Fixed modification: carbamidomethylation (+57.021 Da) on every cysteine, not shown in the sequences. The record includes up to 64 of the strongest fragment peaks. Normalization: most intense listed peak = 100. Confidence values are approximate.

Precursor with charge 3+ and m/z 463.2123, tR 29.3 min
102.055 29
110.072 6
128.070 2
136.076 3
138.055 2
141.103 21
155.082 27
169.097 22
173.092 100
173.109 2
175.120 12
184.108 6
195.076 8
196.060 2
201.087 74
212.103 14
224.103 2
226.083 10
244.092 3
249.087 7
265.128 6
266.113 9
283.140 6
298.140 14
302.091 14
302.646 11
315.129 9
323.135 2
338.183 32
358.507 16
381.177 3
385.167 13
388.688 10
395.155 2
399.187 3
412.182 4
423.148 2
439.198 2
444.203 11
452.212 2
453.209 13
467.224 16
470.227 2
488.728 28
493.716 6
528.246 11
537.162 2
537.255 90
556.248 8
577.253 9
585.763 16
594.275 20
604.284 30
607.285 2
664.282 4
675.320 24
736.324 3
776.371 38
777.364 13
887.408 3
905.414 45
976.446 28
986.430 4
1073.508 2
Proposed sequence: AENPAETAHEYR 99%
Formula: C58H86N18O22 | Monoisotopic mass: 1386.6164 Da | Precursor mass error: -1.0 ppm | Intensity explained: 84% | Backbone bonds with an ion: 10 of 11 | Order not shown by the fragments: A1-E2
Peak labels: E immonium at 102.055; H immonium at 110.072; Y immonium at 136.076; PA-CO internal at 141.103; PA internal at 169.097; a2 at 173.092; y1 at 175.120; NP-CO internal at 184.108; b2 at 201.087; NP internal at 212.103; EN-H2O internal at 226.083; EN internal at 244.092; NPA internal at 283.140; PAE internal at 298.140; y4++ at 302.646; b3 at 315.129; y2 at 338.183; y9+++ at 358.507; y6++ at 388.688; b4-NH3 at 395.155; PAET internal at 399.187; b4 at 412.182; y7-H2O++ at 444.203; y7++ at 453.209; y3 at 467.224; PAETA internal at 470.227; y8++ at 488.728; y9-H2O++ at 528.246; y9++ at 537.255; y10-NH3++ at 585.763; y10++ at 594.275; y4 at 604.284; PAETAH internal at 607.285; y5 at 675.320; y6 at 776.371; y7-H2O at 887.408; y7 at 905.414; y8 at 976.446; y9 at 1073.508

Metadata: Sample source (organism): Arabidopsis thaliana. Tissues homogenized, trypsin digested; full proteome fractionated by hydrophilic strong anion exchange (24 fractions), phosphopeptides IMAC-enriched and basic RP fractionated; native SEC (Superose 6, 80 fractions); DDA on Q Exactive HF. Experimental condition: strain: Columbia-0; genotype: wild type. Proteins were proteolysed with trypsin. Acquisition: HCD on Q Exactive HF.